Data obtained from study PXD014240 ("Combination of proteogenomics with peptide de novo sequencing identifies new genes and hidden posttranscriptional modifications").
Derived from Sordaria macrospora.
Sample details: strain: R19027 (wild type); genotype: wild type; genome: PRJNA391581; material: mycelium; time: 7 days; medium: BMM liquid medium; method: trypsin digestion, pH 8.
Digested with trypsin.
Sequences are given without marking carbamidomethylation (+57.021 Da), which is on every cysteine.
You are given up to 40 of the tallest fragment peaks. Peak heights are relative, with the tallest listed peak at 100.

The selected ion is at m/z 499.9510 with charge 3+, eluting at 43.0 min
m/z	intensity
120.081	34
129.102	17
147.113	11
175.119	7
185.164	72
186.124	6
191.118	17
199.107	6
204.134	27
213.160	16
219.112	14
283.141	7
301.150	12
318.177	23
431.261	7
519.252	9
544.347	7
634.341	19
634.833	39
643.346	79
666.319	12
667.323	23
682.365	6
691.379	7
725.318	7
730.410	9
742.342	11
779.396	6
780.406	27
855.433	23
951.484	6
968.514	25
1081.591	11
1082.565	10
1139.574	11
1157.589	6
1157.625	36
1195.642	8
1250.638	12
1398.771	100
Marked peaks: y1 +K 147.113, y2 +G 204.134, y3 +N 318.177, y4 +L 431.261, y5 +L 544.347, y10 1157.625, y11^2 +Q 643.346, y12 +L 1398.771, b2 +VL 213.160, y1-H2O 129.102, y2-H2O 186.124, y3-NH3 301.150, y11-H2O^2 634.341, y11-NH3^2 634.833, y12-NH3^2 691.379, a2 185.164
Best match: VLQNLRDDLLNGK
Confidence: 0.99
Other contenders: n/a
Mods: none; Chemical formula: C64H112N20O21; Explained intensity: 61%; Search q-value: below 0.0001; Protein: TauD/TfdA-like domain-containing protein (SMACR_02737, A0A8S9A6P8); Species: Sordaria macrospora; Precursor neutral mass: 1496.831 Da; Residues whose order the peaks leave open: N4-D8